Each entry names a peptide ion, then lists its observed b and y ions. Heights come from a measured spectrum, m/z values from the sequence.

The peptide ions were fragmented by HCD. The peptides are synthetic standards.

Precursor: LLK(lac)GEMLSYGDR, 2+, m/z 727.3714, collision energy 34
175.119 30 y1
227.175 9 b2
347.167 5 y3
427.292 10 b3
510.231 3 y4
597.263 23 y5
614.287 5 y10++
710.347 18 y6
841.387 25 y7
970.430 14 y8
1027.451 100 y9
1227.567 48 y10
1340.651 3 y11

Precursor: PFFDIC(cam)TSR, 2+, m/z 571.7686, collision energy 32
175.119 29 y1
245.128 67 b2
262.151 10 y2
363.199 8 y3
376.174 5 y6++
507.224 17 b4
523.229 15 y4
636.313 36 y5
751.340 38 y6
881.386 1 b7
898.409 100 y7
968.418 1 b8
1045.477 49 y8

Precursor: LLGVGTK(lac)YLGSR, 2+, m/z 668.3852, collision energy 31
175.119 48 y1
227.175 46 b2
262.151 14 y2
284.197 40 b3
319.172 19 y3
371.229 1 b7++
398.222 1 y6++
432.257 19 y4
448.745 1 y7++
477.256 12 y8++
526.790 1 y9++
555.301 8 y10++
595.320 19 y5
611.843 1 y11++
795.436 14 y6
896.484 20 y7
953.505 100 y8
1052.573 11 y9
1109.595 81 y10
1222.679 5 y11

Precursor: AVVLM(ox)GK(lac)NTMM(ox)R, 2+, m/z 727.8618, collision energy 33
171.113 60 b2
175.119 100 y1
270.181 53 b3
322.154 29 y2
925.423 52 y7
1072.458 22 y8

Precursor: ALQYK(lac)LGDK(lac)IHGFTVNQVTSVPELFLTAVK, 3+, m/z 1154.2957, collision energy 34
147.113 10 y1
185.128 24 b2
246.181 5 y2
313.187 46 b3
317.218 10 y3
418.266 18 y4
476.250 16 b4
531.350 20 y5
676.366 17 b5
678.419 14 y6
789.451 13 b6
791.503 6 y7
1017.598 100 y9
1029.536 6 b17++
1203.698 16 y11
1304.746 50 y12
1403.814 21 y13
1645.916 6 y15

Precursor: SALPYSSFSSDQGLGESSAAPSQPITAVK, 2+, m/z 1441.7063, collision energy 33
147.113 9 y1
272.160 8 b3
369.213 8 b4
418.266 30 y4
628.403 100 y6
940.546 97 y9
1011.583 33 y10
1082.620 13 y11
1169.652 12 y12
1256.684 14 y13
1612.854 9 y17

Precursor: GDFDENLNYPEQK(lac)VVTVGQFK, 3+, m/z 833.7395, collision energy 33
147.113 15 y1
173.056 5 b2
294.181 28 y2
320.124 5 b3
422.240 9 y3
435.151 7 b4
479.261 57 y4
564.194 7 b5
578.330 30 y5
603.348 3 y10++
678.237 5 b6
679.377 74 y6
716.396 29 y12++
778.446 100 y7
791.321 13 b7
797.927 7 y13++
877.514 59 y8
905.364 5 b8
1068.427 16 b9
1077.630 20 y9
1205.689 8 y10
1334.731 3 y11
1422.581 4 b12
1431.784 13 y12

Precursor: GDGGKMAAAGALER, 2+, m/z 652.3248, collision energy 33
173.056 36 b2
175.119 26 y1
230.077 6 b3
287.099 55 b4
304.162 8 y2
417.246 13 y3
488.283 10 y4
545.304 100 y5

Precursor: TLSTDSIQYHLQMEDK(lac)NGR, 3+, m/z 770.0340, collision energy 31
175.119 32 y1
215.139 100 b2
232.140 7 y2
302.171 14 b3
331.167 5 y5++
346.183 8 y3
461.208 1 y7++
518.246 8 b5
546.299 26 y4
605.278 3 b6
661.326 8 y5
694.346 11 b12++
718.362 5 b7
759.867 1 b13++
795.870 15 y12++
824.388 3 b14++
846.420 6 b8
852.412 5 y13++
895.928 53 y14++
921.409 10 y7
953.442 31 y15++
1003.965 31 y16++
1009.484 7 b9
1038.981 13 b17++
1047.481 73 y17++
1049.468 19 y8
1104.024 6 y18++
1162.552 25 y9
1299.611 15 y10
1462.674 32 y11
1590.733 14 y12

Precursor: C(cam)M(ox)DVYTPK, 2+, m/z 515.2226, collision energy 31
147.113 26 y1
244.166 100 y2
345.213 22 y3
435.207 2 y7++
508.277 10 y4
607.345 15 y5
722.372 22 y6
869.407 3 y7

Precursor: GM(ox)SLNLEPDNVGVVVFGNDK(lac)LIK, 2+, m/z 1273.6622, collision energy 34
147.113 14 y1
205.064 37 b2
260.197 12 y2
292.096 35 b3
373.281 11 y3
405.180 6 b4
519.223 13 b5
573.397 43 y4
632.307 26 b6
688.424 22 y5
761.350 18 b7
802.467 17 y6
859.488 77 y7
1006.557 100 y8
1105.625 65 y9
1204.694 58 y10
1303.762 10 y11
1360.783 86 y12
1459.852 15 y13
1573.895 20 y14
1785.974 87 y16
1915.017 6 y17

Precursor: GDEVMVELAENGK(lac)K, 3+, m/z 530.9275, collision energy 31
147.113 100 y1
173.056 12 b2
259.650 1 y4++
302.098 22 b3
347.229 12 y2
359.690 1 y6++
404.250 9 y3
416.232 5 y7++
518.293 15 y4
532.207 4 b5
631.276 7 b6
645.342 1 y11++
647.336 17 y5
718.373 31 y6
760.318 2 b7
831.457 8 y7
944.439 1 b9
960.500 14 y8
1059.568 1 y9
1190.609 1 y10

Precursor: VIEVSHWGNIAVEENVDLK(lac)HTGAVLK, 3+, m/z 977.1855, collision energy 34
147.113 82 y1
213.160 62 b2
244.166 17 y5++
260.197 67 y2
342.202 61 b3
359.265 19 y3
487.324 38 y5
588.372 45 y6
603.817 16 b11++
665.362 17 b6
725.430 100 y7
851.441 45 b7
908.462 28 b8
925.547 48 y8
1022.505 94 b9
1038.631 34 y9
1135.589 66 b10
1153.658 94 y10
1206.627 98 b11
1252.726 42 y11
1305.695 42 b12
1366.769 30 y12
1434.738 25 b13